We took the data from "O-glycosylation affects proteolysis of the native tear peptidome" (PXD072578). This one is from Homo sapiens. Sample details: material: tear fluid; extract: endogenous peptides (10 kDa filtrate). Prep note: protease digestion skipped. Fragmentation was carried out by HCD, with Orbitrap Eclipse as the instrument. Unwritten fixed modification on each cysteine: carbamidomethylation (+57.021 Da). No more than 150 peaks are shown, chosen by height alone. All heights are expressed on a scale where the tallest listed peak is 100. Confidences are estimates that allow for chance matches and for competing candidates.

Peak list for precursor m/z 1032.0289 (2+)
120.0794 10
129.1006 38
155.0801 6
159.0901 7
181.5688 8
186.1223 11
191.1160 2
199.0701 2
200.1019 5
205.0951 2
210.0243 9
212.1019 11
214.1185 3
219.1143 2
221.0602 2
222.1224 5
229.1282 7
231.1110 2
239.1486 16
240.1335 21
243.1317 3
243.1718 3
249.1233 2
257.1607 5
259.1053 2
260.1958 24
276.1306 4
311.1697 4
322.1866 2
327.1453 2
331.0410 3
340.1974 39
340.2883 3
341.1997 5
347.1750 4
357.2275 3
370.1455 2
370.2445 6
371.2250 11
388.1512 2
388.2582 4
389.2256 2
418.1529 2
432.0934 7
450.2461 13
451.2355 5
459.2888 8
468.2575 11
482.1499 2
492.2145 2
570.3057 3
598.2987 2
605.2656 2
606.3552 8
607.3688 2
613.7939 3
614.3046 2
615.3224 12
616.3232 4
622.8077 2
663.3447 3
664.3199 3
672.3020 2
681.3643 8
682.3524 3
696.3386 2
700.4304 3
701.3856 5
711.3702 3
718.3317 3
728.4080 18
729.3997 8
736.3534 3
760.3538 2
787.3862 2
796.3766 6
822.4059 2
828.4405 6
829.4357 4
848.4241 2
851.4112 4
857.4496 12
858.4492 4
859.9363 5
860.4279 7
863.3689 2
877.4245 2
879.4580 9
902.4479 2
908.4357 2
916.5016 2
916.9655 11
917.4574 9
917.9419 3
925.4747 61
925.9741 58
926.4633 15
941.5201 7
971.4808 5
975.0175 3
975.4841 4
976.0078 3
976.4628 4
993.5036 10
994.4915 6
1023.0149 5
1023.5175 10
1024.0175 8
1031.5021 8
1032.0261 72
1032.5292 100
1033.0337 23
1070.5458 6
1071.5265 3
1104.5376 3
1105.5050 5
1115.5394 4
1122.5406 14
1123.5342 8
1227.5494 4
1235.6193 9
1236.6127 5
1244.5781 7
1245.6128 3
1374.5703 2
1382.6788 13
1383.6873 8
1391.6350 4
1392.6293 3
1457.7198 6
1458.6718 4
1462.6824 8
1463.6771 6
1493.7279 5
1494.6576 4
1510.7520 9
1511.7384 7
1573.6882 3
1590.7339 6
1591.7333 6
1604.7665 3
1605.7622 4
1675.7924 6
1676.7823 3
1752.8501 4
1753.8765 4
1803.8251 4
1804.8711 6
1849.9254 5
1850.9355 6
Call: GGVPGGKQFIENGSEFAQKL [99%]
Mods: none
Error: -2.5 ppm
Intensity explained: 62%
Bonds covered: 14 of 19
Source protein: Extracellular glycoprotein lacritin (LACRT, Q9GZZ8)
Location: 108-127
Precursor neutral mass: 2062.043 Da
Labelled peaks: 120.08 imm(F), 155.08 internal-PG, 186.12 a3, 191.12 internal-FA-CO, 200.10 internal-AQ, 212.10 internal-PGG, 214.12 b3, 219.11 internal-FA, 243.13 internal-IE, 243.17 y2-NH3, 257.16 internal-KQ, 259.11 internal-NGS, 260.20 y2, 311.17 b4, 340.20 internal-PGGK, 341.20 internal-PGGK iso1, 370.24 y3-H2O, 371.23 y3-NH3, 388.26 y3, 459.29 y4, 468.26 internal-PGGKQ, 606.36 y5, 615.32 internal-PGGKQF, 616.32 internal-PGGKQF iso1, 663.34 b8-H2O, 681.36 b8, 828.44 b9, 848.42 y15^2, 879.46 y8, 902.45 b18^2, 916.97 y17-NH3^2, 925.47 y17^2, 925.97 y17^2 iso1, 941.52 b10, 975.02 y18^2, 975.48 y9-H2O, 976.46 y9-NH3, 993.50 y9, 1023.01 precursor-H2O^2, 1023.52 precursor-NH3^2, 1024.02 precursor-NH3^2 iso1, 1032.03 precursor^2, 1032.53 precursor^2 iso1, 1033.03 precursor^2 iso2, 1070.55 b11, 1104.54 y10-H2O, 1105.51 y10-NH3, 1122.54 y10, 1123.53 y10 iso1, 1235.62 y11, 1236.61 y11 iso1, 1382.68 y12, 1383.69 y12 iso1, 1457.72 b15, 1493.73 y13-NH3, 1510.75 y13, 1604.77 b16, 1605.76 b16 iso1, 1675.79 b17, 1676.78 b17 iso1, 1849.93 y17, 1850.94 y17 iso1